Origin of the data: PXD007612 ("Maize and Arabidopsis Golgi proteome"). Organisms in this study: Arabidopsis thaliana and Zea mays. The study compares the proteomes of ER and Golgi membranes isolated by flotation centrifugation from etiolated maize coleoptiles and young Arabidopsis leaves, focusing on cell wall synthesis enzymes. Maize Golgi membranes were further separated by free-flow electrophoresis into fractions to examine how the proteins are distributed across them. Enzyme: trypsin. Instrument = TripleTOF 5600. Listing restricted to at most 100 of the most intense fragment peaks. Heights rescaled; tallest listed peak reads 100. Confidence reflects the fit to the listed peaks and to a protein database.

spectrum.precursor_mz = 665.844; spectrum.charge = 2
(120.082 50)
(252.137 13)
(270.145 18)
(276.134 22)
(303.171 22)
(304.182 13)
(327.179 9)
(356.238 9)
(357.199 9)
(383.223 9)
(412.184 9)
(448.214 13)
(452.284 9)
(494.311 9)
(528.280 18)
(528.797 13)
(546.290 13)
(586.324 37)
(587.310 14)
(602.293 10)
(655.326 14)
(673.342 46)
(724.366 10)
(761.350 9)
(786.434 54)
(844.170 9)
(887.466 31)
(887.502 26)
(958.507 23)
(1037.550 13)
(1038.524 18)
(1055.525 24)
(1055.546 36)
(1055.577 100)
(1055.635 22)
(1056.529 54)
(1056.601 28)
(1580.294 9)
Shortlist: {"FQPATISPGEQR": "very strong"}
Formula: C58H91N17O19; Intensity explained: 46%; Bond coverage: 6 of 11
Labelled peaks:
120.082 F immonium
252.137 PAT-H2O internal
270.145 PAT internal
276.134 b2
303.171 y2
412.184 PGEQ internal
528.280 y10^2
655.326 y6-H2O
673.342 y6
786.434 y7
887.466 y8
958.507 y9
1037.550 y10-H2O
1038.524 y10-NH3
1055.546 y10